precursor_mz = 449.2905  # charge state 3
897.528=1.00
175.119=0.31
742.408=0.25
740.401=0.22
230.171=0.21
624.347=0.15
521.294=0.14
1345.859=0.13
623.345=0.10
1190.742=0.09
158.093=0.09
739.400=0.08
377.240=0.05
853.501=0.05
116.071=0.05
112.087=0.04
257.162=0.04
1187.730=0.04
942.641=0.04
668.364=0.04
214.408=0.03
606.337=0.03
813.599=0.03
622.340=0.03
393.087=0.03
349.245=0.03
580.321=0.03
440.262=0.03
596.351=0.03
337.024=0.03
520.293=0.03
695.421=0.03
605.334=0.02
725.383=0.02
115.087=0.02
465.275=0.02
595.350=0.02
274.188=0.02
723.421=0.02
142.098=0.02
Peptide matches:
- [TMT6plex]-IIK[TMT6plex]ETQR 0.90
Modifications: a TMT 6/10/11-plex tag on the N-terminus and a TMT 6/10/11-plex tag on K3; Chemical formula: C54[13C]8H110N14[15N]2O16; Precursor error: +0.1 ppm; Share of listed intensity explained: 23%; Bonds covered: 3 of 6; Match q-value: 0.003; Measured neutral mass: 1344.850 Da; Order not shown by the fragments: I1-K3, T5-Q6
Ion assignments: 112.09 imm. R-NH3; 158.09 y1-NH3+; 175.12 y1+; 230.17 tag ion; 813.60 b3+; 942.64 b4+; 1345.86 p+

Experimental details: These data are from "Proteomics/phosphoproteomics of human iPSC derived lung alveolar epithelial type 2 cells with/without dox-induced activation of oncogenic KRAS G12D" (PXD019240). The sample material stems from Homo sapiens. Experimental condition: strain: iPSC line with NKX2-1 GFP and SFTPC tdTomato reporters; material: iPSC-derived alveolar epithelial type 2 cells; genotype: doxycycline-inducible KRAS G12D in AAVS1; extract: whole proteome; tmt mix: doxycycline vs vehicle. The peptides result from digestion with trypsin. The peptides were measured on Q Exactive HF-X. Fragment m/z values are singly charged equivalents where a charge could be assigned, and as recorded otherwise.